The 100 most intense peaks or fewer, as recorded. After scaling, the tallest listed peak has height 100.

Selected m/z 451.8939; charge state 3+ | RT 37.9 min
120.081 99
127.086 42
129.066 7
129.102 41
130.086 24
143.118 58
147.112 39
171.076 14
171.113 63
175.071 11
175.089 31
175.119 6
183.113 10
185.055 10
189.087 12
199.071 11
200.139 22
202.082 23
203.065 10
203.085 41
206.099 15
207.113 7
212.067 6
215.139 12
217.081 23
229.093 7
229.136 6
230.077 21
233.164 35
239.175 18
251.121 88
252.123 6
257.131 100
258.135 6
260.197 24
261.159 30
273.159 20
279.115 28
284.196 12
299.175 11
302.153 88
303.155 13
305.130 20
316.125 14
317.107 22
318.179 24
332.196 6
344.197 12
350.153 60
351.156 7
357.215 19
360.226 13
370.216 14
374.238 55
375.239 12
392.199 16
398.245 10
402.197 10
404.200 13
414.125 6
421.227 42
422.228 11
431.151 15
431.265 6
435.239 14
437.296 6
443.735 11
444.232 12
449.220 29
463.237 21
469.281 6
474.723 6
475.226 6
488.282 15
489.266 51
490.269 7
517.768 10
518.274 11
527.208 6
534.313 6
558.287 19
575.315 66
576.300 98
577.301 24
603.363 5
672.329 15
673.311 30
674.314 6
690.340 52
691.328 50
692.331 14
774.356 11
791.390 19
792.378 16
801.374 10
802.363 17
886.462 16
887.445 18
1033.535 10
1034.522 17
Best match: VAMFLTDSN[+0.9840]NIK, probability 0.98
Modified residues: deamidation on N9
Share of listed intensity explained: 49%
Cleavages seen: 10 of 11
Precursor neutral mass: 1352.660 Da
Residues the ladder does not order: V1-A2
Peak identities: 147.112 [y1+]; 260.197 [y2+]; 374.238 [y3+]; 489.266 [y4+]; 576.300 [y5+]; 691.328 [y6+]; 792.378 [y7+]; 171.113 [b2+]; 302.153 [b3+]; 449.220 [b4+]; 129.102 [y1-H2O+]; 130.086 [y1-NH3+]; 357.215 [y3-NH3+]; 558.287 [y5-H2O+]; 673.311 [y6-H2O+]; 774.356 [y7-H2O+]; 887.445 [y8-H2O+]; 444.232 [y8-H2O++]; 1034.522 [y9-H2O+]; 143.118 [a2+]; 421.227 [a4+]; 317.107 [internal SN[+0.9840]N]; 350.153 [internal AMF]; 392.199 [internal MFL]; 463.237 [internal AMFL]; 120.081 [imm. F]; 303.155 [b3+ isotope]; 351.156 [internal AMF isotope]; 375.239 [y3+ isotope]; 422.228 [a4+ isotope]; 490.269 [y4+ isotope]; 577.301 [y5+ isotope]; 674.314 [y6-H2O+ isotope]; 692.331 [y6+ isotope]

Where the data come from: This one is from Homo sapiens. Proteins were subjected to digestion with trypsin. Note that fragmentation was by HCD.